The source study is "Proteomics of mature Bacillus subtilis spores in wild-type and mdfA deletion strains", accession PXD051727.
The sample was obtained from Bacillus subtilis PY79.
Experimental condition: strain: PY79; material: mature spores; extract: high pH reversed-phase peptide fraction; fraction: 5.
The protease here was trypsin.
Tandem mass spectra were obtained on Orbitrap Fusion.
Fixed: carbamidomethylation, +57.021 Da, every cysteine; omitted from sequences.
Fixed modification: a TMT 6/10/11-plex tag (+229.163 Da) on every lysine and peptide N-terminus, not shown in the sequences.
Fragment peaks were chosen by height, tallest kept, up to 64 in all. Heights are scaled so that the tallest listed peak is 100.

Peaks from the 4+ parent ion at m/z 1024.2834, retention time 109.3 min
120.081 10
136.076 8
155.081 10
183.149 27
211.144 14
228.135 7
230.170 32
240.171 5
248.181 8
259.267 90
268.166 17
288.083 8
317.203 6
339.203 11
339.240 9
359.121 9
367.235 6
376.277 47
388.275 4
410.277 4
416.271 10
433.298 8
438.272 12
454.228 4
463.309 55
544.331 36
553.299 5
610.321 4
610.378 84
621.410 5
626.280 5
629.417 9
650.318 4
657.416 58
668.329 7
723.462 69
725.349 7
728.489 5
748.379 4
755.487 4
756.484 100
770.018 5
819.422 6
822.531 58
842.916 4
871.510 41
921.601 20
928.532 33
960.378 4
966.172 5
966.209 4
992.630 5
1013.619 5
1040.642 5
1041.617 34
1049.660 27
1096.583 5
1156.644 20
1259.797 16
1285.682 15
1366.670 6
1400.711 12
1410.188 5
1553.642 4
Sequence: SVQLVN(deam)GIDEDM(ox)NSYTVGPIVANGDPIGAVVIFSK, probability 0.90
Modifications: deamidation on N6 and oxidation on M12
Chemical formula: C176[13C]8H295N41[15N]2O59S
Explained intensity: 79%
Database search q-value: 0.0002
Order not fixed by the main ion series: M12-D25, P26-I27
Annotated peaks:
  376.277 y1
  463.309 y2
  610.378 y3
  723.462 y4
  822.531 y5
  921.601 y6
  992.630 y7
  1049.660 y8
  1259.797 y10
  317.203 b1
  416.271 b2
  544.331 b3
  657.416 b4
  756.484 b5
  871.510 b6
  928.532 b7
  1041.617 b8
  1156.644 b9
  1285.682 b10
  1400.711 b11
  388.275 a2
  629.417 a4
  728.489 a5
  1013.619 a8
  155.081 int GP
  183.149 int PI-CO
  211.144 int PI
  228.135 int VQ
  268.166 int GPI
  339.203 int PIGA
  367.235 int VGPI
  438.272 int PIGAV
  120.081 imm F
  136.076 imm Y
  230.170 intact tag